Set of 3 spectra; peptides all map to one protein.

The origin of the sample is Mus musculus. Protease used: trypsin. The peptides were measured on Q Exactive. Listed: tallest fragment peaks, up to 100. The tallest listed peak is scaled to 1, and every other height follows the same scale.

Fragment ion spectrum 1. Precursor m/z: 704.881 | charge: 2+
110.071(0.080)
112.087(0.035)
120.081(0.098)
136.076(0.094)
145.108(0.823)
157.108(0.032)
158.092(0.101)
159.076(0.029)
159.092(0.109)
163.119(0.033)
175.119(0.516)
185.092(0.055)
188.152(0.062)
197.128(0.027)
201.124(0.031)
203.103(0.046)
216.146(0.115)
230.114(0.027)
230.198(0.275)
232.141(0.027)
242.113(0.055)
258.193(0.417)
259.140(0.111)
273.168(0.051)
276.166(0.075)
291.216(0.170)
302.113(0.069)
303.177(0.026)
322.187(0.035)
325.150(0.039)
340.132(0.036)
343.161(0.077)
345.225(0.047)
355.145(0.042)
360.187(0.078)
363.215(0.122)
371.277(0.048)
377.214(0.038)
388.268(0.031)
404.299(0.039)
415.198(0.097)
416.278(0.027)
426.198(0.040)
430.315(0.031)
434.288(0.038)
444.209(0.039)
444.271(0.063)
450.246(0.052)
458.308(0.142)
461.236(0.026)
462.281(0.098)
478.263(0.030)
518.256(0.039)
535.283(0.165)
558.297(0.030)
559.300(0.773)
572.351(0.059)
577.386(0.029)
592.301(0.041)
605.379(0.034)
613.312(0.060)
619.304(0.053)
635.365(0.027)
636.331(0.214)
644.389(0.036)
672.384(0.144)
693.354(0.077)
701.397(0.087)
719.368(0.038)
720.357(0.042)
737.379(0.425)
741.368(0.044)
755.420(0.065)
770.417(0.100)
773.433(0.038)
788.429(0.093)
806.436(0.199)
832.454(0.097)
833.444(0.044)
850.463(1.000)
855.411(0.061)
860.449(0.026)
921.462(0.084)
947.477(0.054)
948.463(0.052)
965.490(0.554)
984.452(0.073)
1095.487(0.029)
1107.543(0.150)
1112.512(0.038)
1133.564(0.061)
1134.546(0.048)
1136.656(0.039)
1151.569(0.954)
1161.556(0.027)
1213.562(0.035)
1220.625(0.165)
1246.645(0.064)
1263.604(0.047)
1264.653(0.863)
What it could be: {"(itraq4)-LWDLTTGTTTR": "99%"}
Fragment annotation:
- y8, 850.463
- y10, 1151.569
- tag ion, 145.108
- b3, 559.300
- y9, 965.490
- y1, 175.119
- y7, 737.379
- b1, 258.193
- a1, 230.198
- y6, 636.331
- y5, 535.283
- b4, 672.384
- y2-NH3, 259.140
- imm. W, 159.092
- y1-NH3, 158.092
- internal WDL, 415.198
- y8-H2O, 832.454
- y3-NH3, 360.187
- y2, 276.166
- internal WD, 302.113
- b5-H2O, 755.420
- b2, 444.271
- y10-H2O, 1133.564
- internal TT-H2O, 185.092
- y9-H2O, 947.477
- y6-NH3, 619.304
- y9-NH3, 948.463
- y10-NH3, 1134.546
- internal TT, 203.103
- y8-NH3, 833.444
- y7-NH3, 720.357
- y5-NH3, 518.256
- b5, 773.433
- y3, 377.214
- y7-H2O, 719.368
- a4, 644.389
- imm. R-NH3, 112.087
- y1-H2O, 157.108
- y4, 478.263
- internal TG, 159.076
- a2, 416.278
- y4-NH3, 461.236

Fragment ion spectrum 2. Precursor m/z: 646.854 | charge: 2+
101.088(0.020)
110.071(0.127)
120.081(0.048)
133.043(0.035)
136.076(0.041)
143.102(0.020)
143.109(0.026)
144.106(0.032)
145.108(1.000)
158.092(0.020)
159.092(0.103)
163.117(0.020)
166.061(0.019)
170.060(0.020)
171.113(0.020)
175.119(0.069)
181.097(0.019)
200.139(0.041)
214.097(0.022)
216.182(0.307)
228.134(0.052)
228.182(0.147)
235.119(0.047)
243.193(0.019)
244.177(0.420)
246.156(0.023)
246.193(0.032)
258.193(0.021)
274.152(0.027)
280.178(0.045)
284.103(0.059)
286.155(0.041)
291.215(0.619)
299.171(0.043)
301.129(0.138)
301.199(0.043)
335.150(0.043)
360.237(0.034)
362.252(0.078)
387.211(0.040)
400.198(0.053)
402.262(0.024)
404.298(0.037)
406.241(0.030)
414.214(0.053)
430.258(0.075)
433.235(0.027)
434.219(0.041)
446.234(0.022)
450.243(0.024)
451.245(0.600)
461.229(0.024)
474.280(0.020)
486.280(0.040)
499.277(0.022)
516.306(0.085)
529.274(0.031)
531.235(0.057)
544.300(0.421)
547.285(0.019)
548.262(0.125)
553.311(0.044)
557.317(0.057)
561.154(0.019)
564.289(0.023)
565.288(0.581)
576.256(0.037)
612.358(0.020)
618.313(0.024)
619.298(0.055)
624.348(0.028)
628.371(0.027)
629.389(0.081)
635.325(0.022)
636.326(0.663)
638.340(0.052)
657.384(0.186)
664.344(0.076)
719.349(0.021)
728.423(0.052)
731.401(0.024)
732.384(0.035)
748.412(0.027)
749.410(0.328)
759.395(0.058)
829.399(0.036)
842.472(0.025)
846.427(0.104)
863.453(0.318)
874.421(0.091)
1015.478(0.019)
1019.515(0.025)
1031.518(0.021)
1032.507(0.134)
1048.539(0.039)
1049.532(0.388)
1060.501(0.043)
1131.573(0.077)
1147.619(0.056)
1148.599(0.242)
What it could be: {"(itraq4)-VWNLANC(cam)K(itraq4)": "99%"}
Fragment annotation:
- tag ion, 145.108
- y4, 636.326
- y1, 291.215
- y2, 451.245
- y3, 565.288
- b3, 544.300
- b1, 244.177
- y7, 1049.532
- y5, 749.410
- y6, 863.453
- a1, 216.182
- b4, 657.384
- internal WN, 301.129
- y7-NH3, 1032.507
- y3-NH3, 548.262
- y6-NH3, 846.427
- imm. W, 159.092
- a3, 516.306
- a4, 629.389
- b2, 430.258
- y4-NH3, 619.298
- internal WNL, 414.214
- precursor-NH3^2, 638.340
- internal NL, 228.134
- b5, 728.423
- internal NLA, 299.171
- internal NL-CO, 200.139
- y2-NH3, 434.219
- y5-NH3, 732.384
- imm. C(cam), 133.043
- y2-H2O, 433.235
- b6, 842.472
- y4-H2O, 618.313
- a2, 402.262

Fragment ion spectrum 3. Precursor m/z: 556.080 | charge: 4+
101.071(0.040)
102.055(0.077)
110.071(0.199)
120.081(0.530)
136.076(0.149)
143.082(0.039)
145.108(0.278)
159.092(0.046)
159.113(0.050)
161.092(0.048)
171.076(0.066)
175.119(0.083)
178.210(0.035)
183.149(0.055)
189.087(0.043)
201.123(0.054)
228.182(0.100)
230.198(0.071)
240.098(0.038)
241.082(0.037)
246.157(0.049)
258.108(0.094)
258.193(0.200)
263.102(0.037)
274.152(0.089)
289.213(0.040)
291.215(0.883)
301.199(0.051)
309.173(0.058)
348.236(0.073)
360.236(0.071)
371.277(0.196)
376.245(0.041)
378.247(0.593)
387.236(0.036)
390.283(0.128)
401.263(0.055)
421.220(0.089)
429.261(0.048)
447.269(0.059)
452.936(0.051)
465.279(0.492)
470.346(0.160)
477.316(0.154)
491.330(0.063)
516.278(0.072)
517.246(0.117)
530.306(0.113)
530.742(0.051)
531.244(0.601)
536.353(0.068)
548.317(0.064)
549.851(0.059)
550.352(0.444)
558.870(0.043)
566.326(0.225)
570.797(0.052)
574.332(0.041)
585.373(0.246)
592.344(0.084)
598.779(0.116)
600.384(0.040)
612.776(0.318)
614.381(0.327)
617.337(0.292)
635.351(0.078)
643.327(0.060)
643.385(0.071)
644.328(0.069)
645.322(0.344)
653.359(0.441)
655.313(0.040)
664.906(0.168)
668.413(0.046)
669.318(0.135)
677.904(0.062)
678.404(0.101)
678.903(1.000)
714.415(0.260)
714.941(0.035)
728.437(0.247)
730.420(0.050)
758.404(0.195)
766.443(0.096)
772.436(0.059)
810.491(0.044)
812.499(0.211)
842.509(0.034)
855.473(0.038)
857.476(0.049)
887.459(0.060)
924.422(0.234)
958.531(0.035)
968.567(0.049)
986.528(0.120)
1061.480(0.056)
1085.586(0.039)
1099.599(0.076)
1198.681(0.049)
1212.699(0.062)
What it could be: {"(itraq4)-IIVDELK(itraq4)QEVISTSSK(itraq4)": "99%"}
Fragment annotation:
- b9^2, 678.903
- y1, 291.215
- y2, 378.247
- y3, 465.279
- b7^2, 550.352
- y5, 653.359
- b8^2, 614.381
- tag ion, 145.108
- b5, 714.415
- b10^2, 728.437
- b4, 585.373
- y4, 566.326
- b1, 258.193
- b2, 371.277
- b3, 470.346
- internal K(itraq4)QE, 530.306
- y6, 766.443
- internal QE, 258.108
- y5-H2O, 635.351
- imm. E, 102.055
- y2-H2O, 360.236
- internal ELK(itraq4)Q, 643.385
- a1, 230.198
- internal ST-H2O, 171.076
- y4-H2O, 548.317
- y3-H2O, 447.269
- internal K(itraq4)Q, 401.263
- internal IS, 201.123
- internal ST-CO, 161.092
- internal ST, 189.087
- imm. Q, 101.071
- internal QE-H2O, 240.098

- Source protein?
  Small ribosomal subunit protein RACK1 (Rack1, P68040).

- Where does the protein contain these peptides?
  LWDLTTGTTTR (89-99), VWNLANCK (176-183), IIVDELKQEVISTSSK (265-280).

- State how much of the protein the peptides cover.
  The peptides include 35 of the 317 residues of the protein (11%).